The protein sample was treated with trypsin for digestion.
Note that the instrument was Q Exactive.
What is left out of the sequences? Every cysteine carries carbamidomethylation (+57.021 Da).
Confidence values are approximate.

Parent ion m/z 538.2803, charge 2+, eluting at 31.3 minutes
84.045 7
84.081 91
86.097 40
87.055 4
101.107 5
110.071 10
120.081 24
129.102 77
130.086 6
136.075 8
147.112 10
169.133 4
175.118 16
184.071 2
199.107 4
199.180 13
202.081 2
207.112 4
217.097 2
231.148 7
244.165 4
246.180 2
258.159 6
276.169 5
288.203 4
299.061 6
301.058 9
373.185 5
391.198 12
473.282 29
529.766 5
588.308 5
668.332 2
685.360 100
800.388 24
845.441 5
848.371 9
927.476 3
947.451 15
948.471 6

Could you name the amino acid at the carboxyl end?
R, arginine.

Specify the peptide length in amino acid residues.
Number of residues: 9.

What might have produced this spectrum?
KFDPDVAQR
Match probability: 99%

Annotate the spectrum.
[(175.12, "y1+"), (473.28, "y4+"), (588.31, "y5+"), (685.36, "y6+"), (800.39, "y7+"), (947.45, "y8+"), (276.17, "b2+"), (391.20, "b3+"), (668.33, "y6-NH3+"), (258.16, "b2-H2O+"), (373.19, "b3-H2O+"), (101.11, "a1+"), (529.77, "precursor-NH3++"), (84.05, "imm(Q-NH3)"), (84.08, "imm(K-NH3)"), (120.08, "imm(F)")]

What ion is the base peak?
That's y6+ at m/z 685.360, in other words the last 6 residues (PDVAQR), charge 1+.

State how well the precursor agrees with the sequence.
The calculated m/z comes out at 538.2802, for an error of +0.2 ppm.